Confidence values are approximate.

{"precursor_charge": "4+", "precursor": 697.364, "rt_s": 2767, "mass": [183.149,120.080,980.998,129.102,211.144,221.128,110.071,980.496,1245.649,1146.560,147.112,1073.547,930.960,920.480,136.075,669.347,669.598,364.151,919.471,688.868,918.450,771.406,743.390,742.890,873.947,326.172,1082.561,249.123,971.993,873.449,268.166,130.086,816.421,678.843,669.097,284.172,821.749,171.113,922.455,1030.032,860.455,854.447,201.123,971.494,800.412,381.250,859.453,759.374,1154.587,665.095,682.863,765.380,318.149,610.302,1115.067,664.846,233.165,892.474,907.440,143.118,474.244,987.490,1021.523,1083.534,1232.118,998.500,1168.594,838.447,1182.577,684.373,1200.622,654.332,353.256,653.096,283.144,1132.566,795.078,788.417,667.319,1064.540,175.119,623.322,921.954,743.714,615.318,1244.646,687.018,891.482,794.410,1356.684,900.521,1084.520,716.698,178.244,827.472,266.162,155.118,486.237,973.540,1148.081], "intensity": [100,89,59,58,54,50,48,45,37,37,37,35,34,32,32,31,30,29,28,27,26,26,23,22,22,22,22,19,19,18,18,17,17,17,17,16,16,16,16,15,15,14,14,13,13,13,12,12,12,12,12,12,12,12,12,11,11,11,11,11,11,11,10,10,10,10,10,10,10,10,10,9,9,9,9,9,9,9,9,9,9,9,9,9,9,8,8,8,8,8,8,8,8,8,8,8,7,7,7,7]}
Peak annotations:
* 147.112 = y1
* 284.172 = y2
* 610.302 = y4
* 1356.684 = y10
* 678.843 = y10++
* 742.890 = y11++
* 816.421 = y12++
* 873.449 = y13++
* 930.960 = y14++
* 980.496 = y15++
* 1030.032 = y16++
* 687.018 = y16+++
* 1073.547 = y17++
* 1232.118 = y20++
* 821.749 = y20+++
* 859.453 = y21+++
* 669.097 = y22++++
* 211.144 = b2
* 381.250 = b4
* 827.472 = b8
* 129.102 = y1-H2O
* 130.086 = y1-NH3
* 266.162 = y2-H2O
* 921.954 = y14-H2O++
* 922.455 = y14-NH3++
* 971.494 = y15-H2O++
* 971.993 = y15-NH3++
* 1021.523 = y16-NH3++
* 1064.540 = y17-H2O++
* 788.417 = b14-H2O++
* 183.149 = a2
* 353.256 = a4
* 143.118 = int(IG-CO)
* 171.113 = int(IG)
* 268.166 = int(PIG)
* 318.149 = int(GLM(ox))
* 615.318 = int(PIGLM(ox)S)
* 110.071 = imm H
* 120.080 = imm F
* 136.075 = imm Y
* 669.347 = y22++++ 13C
* 669.598 = y22++++ 13C2
* 743.390 = y11++ 13C
* 873.947 = y13++ 13C
* 980.998 = y15++ 13C
Likeliest peptide: LPIGLM(ox)SVVDNFKYQALRDYYHK
Assignment confidence: 99%
Modifications: oxidation on M6
Elemental formula: C129H196N32O35S
Monoisotopic mass: 2785.4262 Da
Matched intensity: 58%
Bond coverage: 15 of 22
Precursor neutral mass: 2785.427 Da
Further peaks fit a co-eluting peptide: TFDLM(ox)SGFYGIK (2+, m/z 697.84): b2 249.123, b3 364.151, y6 684.373, y7 771.406, y8 918.450, y10 1146.560

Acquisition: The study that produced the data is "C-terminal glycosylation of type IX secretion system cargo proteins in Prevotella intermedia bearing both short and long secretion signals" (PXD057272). Source organism: Prevotella intermedia ATCC 25611 = DSM 20706. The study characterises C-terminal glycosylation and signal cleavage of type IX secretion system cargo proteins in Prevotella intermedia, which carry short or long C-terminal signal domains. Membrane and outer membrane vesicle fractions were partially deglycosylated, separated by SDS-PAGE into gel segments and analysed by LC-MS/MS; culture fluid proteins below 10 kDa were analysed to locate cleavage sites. Conditions of this sample: strain: ATCC 25611; medium: brain-heart infusion and tryptic soy broth with hemin, vitamin K and cysteine; time: 24 h growth. The peptides come from proteins digested with trypsin. The spectra were recorded on Orbitrap Fusion Lumos.